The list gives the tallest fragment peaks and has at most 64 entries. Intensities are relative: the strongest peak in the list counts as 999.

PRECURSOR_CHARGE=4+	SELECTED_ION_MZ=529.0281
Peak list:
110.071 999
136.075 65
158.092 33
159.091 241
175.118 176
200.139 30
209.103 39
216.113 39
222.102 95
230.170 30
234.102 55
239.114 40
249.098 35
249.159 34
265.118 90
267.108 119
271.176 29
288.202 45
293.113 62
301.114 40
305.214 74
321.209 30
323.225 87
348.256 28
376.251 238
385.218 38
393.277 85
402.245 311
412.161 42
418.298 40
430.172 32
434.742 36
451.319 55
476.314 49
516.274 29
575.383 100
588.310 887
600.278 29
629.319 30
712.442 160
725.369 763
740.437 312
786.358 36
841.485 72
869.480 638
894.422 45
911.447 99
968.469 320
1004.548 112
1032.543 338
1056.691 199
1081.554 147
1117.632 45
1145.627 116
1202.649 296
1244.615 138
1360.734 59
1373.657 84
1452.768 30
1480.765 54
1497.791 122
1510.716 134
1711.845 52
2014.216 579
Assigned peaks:
ion	m/z
y1 +R	175.118
y2 +I	288.202
y3 +N	402.245
y5 +AD	588.310
y6 +H	725.369
y7 +W	911.447
y8 +G	968.469
y9 +L	1081.554
y10 +Y	1244.615
y11 +E	1373.657
y12 +H	1510.716
b1 +(tmtpro)-A	376.251
b4 +QVH	740.437
b5 +E	869.480
b6 +Y	1032.543
b7 +L	1145.627
b8 +G	1202.649
b12	1711.845
y1-NH3	158.092
y2-NH3	271.176
y3-NH3	385.218
y7-NH3	894.422
a1	348.256
a2	476.314
a3	575.383
a4	712.442
a5	841.485
a6	1004.548
a7	1117.632
HA internal	209.103
HE-CO internal	239.114
HE-H2O internal	249.098
EY-CO internal	265.118
HE internal	267.108
EY internal	293.113
ADN internal	301.114
HEY-H2O internal	412.161
HEY internal	430.172
immonium H	110.071
immonium Y	136.075
immonium W	159.091
whole tag	305.214
Suggested sequence: (tmtpro)-AQVHEYLGWHADNIR
Confidence: 0.99
Mods: a TMTpro tag on the N-terminus; Theoretical neutral mass: 2112.0826 Da; Mass error: +0.3 ppm; Intensity explained: 81%; Cleavages seen: 12 of 14; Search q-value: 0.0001; Protein: Glutathione S-transferase theta-2 (Gstt2, Q61133); Residues: 93-107; Organism: Mus musculus; Precursor neutral mass: 2112.083 Da

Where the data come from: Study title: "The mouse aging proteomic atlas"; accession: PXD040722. Sample origin: Mus musculus. Conditions of this sample: strain: C57BL/6J; genotype: wild type; mixed in run: ages 6, 15, 24 and 30 months. The enzyme used for digestion was trypsin. Data acquired on Orbitrap Fusion Lumos.